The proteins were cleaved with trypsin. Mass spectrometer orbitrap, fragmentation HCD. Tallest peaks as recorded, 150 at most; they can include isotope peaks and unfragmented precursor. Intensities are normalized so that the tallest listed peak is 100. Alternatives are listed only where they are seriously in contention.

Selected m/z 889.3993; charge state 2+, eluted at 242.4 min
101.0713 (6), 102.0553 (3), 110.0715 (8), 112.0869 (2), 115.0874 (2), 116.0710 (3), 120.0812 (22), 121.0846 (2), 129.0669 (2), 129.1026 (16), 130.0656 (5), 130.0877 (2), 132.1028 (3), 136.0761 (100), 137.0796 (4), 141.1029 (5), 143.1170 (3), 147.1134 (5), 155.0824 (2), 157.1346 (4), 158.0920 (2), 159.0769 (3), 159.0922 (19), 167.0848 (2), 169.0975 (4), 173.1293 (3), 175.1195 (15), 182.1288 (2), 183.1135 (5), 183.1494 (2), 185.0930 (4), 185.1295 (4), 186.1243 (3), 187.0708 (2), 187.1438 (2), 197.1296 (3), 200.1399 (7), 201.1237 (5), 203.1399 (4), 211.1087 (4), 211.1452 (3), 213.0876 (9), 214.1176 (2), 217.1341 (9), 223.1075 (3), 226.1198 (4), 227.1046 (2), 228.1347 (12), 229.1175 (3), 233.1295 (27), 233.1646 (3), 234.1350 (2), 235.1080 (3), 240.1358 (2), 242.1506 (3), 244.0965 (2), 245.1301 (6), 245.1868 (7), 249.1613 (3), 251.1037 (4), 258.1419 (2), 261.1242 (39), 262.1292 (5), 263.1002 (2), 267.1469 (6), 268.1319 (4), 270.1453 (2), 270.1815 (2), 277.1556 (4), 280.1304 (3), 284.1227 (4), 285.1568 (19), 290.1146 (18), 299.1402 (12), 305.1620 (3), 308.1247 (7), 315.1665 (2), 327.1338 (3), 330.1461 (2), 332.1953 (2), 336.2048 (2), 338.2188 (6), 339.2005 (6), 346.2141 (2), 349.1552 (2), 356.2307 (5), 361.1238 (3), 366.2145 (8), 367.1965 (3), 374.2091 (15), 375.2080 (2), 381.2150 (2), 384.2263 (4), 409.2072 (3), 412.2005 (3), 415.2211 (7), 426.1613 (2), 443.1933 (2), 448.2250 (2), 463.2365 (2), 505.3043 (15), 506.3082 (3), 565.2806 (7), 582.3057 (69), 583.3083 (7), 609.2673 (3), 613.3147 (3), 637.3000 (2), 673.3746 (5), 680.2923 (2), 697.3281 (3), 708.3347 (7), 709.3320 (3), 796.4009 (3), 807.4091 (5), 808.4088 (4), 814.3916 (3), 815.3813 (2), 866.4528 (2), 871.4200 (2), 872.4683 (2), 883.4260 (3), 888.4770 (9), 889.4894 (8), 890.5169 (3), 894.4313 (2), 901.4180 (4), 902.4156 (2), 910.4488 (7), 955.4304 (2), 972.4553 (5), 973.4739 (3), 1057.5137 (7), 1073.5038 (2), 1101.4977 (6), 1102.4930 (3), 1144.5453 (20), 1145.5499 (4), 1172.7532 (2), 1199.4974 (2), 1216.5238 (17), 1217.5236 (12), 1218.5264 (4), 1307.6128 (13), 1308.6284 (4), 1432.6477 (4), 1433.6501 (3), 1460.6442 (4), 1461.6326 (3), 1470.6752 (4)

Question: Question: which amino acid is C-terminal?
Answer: The residue is arginine (R).

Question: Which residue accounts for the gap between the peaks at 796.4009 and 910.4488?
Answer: Observed difference: 114.0479. Matching residue: asparagine (N). Residue mass: 114.0429.

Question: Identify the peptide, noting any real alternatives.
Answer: GSYYYSFNVDPYFR [0.99]

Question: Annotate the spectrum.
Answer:
ion	m/z
imm R-NH3	112.0869
imm F	120.0812
imm F 13C	121.0846
imm Y	136.0761
imm Y 13C	137.0796
y1-NH3	158.0920
y1	175.1195
a3	280.1304
b3-H2O	290.1146
y2-NH3	305.1620
b3	308.1247
y4-NH3	565.2806
y4	582.3057
y4 13C	583.3083
y5	697.3281
y6	796.4009
y7	910.4488
y8	1057.5137
y9	1144.5453
y9 13C	1145.5499
y10	1307.6128
y11	1470.6752

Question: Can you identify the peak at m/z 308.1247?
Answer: m/z 308.1247 represents b3, namely the first 3 residues (GSY), charge 1+.

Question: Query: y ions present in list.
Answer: y1, y4, y5, y6, y7, y8, y9, y10 and y11.